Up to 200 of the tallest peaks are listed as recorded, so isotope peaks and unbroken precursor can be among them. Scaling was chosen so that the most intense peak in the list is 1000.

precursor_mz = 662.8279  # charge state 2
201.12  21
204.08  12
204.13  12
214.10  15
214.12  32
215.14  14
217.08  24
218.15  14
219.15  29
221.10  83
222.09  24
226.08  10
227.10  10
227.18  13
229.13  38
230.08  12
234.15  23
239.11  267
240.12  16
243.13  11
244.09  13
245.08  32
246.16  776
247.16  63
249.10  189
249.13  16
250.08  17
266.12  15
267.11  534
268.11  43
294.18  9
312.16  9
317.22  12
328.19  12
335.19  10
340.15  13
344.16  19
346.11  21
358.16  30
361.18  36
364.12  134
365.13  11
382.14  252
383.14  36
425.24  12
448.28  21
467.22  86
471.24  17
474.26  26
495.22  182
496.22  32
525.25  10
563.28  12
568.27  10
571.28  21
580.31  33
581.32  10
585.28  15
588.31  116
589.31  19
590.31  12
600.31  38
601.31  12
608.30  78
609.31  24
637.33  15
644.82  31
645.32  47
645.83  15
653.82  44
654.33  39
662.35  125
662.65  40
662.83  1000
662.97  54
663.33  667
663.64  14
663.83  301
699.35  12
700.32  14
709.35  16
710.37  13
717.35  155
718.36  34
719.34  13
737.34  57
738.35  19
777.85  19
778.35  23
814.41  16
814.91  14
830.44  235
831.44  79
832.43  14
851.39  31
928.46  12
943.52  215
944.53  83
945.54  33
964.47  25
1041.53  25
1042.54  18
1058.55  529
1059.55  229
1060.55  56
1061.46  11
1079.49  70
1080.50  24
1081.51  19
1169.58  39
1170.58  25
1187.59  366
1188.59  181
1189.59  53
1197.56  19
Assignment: HEDILENLDAR
Estimated confidence: 99%
Also possible: none close
Modifications: none | Molecular formula: C55H89N17O21 | Mass error: -0.5 ppm | Share of listed intensity explained: 84% | Bonds covered: 9 of 10 | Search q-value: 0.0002 | Protein match: 3-mercaptopyruvate sulfurtransferase (Mpst, P97532) | Protein's organism: Rattus norvegicus | Precursor neutral mass: 1323.641 Da | Cleavage: one end was not made by the enzyme | Order taken from the database: A10-R11
Peak assignments: y2 +AR (246.16), y3 +D (361.18), y4 +L (474.26), y5 +N (588.31), y6 +E (717.35), y7 +L (830.44), y8 +I (943.52), y9 +D (1058.55), y10 +E (1187.59), b2 +HE (267.11), b3 +D (382.14), b4 +I (495.22), b5 +L (608.30), b6 +E (737.34), b7 +N (851.39), b8 +L (964.47), b9 +D (1079.49), y2-17 (229.13), y3-17 (344.16), y5-17 (571.28), y6-18 (699.35), y6-17 (700.32), y9-17 (1041.53), y10-18 (1169.58), b2-18 (249.10), b3-18 (364.12), b6-18 (719.34), a2 (239.11), a5 (580.31), a6 (709.35), precursor-18(2+) (653.82), precursor(2+) (662.83), EDI-18 internal (340.15), EDI internal (358.16), b3 M+1 (383.14), b4 M+1 (496.22), y5 M+1 (589.31), y5 M+2 (590.31), precursor(2+) M+1 (663.33), precursor(2+) M+2 (663.83), y6 M+1 (718.36), b6 M+1 (738.35), y7 M+1 (831.44), y8 M+1 (944.53), y8 M+2 (945.54), y9-17 M+1 (1042.54), y9 M+1 (1059.55), y9 M+2 (1060.55), b9 M+1 (1080.50), b9 M+2 (1081.51), y10-18 M+1 (1170.58), y10 M+1 (1188.59), y10 M+2 (1189.59)

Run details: Species sampled: Rattus norvegicus. The peptides come from proteins digested with trypsin. Measured on Q Exactive HF-X.